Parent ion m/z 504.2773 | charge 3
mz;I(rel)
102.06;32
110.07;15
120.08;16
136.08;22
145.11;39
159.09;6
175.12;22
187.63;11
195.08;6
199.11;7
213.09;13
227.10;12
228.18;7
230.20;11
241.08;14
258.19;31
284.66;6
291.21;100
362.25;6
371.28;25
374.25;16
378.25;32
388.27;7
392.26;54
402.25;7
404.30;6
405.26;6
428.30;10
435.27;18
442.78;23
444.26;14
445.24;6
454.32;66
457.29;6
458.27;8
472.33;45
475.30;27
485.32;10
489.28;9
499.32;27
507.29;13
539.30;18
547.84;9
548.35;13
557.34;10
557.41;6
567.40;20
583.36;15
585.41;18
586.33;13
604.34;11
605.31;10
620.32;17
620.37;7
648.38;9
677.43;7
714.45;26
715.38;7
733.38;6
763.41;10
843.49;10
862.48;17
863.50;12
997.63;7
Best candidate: (+144.10)-LITLEEEM(+15.99)TK(+144.10) (0.90)
Bonds covered: 9 of 9
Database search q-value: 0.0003
Protein: Protein disulfide-isomerase (P4hb, P09103)
Position in protein: 319-328
Taxon: Mus musculus
Neutral mass: 1509.810 Da
Order not shown by the fragments: none
Assigned peaks: y1 291.21 | b3-H2O 454.32 | y2 392.26 | b3 472.33 | whole tag 145.11 | Imm-E 102.06 | b1 258.19 | y3-CH4SO 475.30 | b5 714.45 | b2 371.28 | b4-H2O 567.40 | b4 585.41 | y3 539.30 | y2-H2O 374.25 | y4-CH4SO 604.34 | a1 230.20 | y2-H2O++ 187.63 | b6 843.49 | a4 557.41 | y5-CH4SO 733.38

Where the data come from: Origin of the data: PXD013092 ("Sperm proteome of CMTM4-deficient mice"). The sample under study is from Mus musculus. The sample: material: sperm; itraq mix: Cmtm4 knockout and wild type. Digestion of the proteins employed trypsin. Measurements were performed with Q Exactive as the instrument.